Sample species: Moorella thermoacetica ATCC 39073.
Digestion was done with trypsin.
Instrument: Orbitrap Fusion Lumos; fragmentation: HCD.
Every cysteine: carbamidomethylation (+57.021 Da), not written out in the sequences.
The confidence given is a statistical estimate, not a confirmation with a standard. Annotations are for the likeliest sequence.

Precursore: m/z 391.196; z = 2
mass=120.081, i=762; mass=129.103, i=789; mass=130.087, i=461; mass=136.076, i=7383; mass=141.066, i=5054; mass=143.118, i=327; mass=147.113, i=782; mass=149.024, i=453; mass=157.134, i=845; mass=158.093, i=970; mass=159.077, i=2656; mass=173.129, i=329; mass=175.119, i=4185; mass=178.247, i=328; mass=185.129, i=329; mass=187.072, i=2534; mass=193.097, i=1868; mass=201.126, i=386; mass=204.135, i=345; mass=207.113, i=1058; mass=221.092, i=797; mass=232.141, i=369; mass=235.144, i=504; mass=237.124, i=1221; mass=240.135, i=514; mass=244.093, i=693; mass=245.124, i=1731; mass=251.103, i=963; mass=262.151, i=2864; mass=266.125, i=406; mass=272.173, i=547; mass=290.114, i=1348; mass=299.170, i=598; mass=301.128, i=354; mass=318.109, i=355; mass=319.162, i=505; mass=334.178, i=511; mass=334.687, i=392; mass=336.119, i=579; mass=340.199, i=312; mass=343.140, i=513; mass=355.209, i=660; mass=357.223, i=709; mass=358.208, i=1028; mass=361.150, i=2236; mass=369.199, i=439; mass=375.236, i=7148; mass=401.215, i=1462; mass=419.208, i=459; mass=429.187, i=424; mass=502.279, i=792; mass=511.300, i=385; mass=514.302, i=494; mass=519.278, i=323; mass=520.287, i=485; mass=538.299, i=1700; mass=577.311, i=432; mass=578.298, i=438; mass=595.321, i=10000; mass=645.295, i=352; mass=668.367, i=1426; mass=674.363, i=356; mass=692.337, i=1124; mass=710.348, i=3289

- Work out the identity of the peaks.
  y5	595.321
Y immonium	136.076
y3	375.236
y1	175.119
y6	710.348
y2	262.151
a2	159.077
b2	187.072
internal GY-28	193.097
y2-17	245.124
y4	538.299
y6-18	692.337
y3-17	358.208
y1-17	158.093
internal GY	221.092
y3-18	357.223
b3	244.093
internal N[Deamidated]GY	336.119
internal GYL	334.178
y4-18	520.287
y5-17	578.298
y5-18	577.311
internal LS	201.126
internal LS-28	173.129

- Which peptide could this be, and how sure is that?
  AN[Deamidated]GYLSR [99%]

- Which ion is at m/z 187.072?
  Assignment for m/z 187.072: b2, i.e. the first 2 residues (AN), charge 1+.

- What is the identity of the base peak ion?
  The peak at m/z 595.321 is y5: the last 5 residues (GYLSR), charge 1+.